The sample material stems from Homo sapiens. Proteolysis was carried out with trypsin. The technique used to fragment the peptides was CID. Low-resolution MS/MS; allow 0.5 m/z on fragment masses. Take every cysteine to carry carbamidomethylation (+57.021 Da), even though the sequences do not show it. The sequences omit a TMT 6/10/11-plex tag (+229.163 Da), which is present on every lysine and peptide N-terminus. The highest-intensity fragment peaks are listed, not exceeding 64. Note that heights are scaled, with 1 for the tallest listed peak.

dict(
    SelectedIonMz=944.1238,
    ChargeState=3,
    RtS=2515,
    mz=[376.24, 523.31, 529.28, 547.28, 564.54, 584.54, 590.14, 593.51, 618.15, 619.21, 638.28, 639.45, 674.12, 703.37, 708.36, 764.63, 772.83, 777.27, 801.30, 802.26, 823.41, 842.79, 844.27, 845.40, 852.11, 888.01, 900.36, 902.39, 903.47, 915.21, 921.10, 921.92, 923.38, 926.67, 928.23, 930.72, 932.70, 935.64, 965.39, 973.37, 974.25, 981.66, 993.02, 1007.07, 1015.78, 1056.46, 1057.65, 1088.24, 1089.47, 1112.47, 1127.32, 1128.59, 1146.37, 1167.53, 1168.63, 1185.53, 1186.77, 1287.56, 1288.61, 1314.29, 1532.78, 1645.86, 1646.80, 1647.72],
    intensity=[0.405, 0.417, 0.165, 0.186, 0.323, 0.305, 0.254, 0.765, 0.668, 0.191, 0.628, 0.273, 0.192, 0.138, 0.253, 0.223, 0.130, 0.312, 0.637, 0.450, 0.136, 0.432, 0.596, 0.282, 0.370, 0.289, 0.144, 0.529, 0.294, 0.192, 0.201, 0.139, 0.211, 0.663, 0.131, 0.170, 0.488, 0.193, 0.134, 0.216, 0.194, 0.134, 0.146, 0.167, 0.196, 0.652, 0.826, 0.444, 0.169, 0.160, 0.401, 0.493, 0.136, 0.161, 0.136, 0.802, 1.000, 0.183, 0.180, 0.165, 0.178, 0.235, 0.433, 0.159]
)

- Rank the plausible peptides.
  WMAPEVIACDENPDATYDFK, almost certain, 99%

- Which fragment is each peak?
  1185.53 → y8
618.15 → b3
1056.46 → b7
801.30 → y4
638.28 → y3
844.27 → b5
902.39 → y5
523.31 → y2
376.24 → y1
852.11 → y12 2+
903.47 → y5 M+1
888.01 → y13 2+
845.40 → b5 M+1
639.45 → y3 M+1
590.14 → a3
973.37 → y6
1015.78 → b16 2+
619.21 → b3 M+1
547.28 → b2
1287.56 → b9
1288.61 → b9 M+1
1167.53 → y8-H2O
823.41 → b12 2+
1168.63 → y8-H2O M+1
965.39 → b15 2+
772.83 → y11 2+

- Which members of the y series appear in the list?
  y1, y2, y3, y4, y5, y6, y8, y11, y12 and y13.

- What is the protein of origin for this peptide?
  TRAF2 and NCK-interacting protein kinase (TNIK, Q9UKE5), residues 194 to 213.

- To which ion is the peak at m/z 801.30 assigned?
  m/z: 801.30 | Ion: y4 | Description: the last 4 residues (YDFK), charge 1+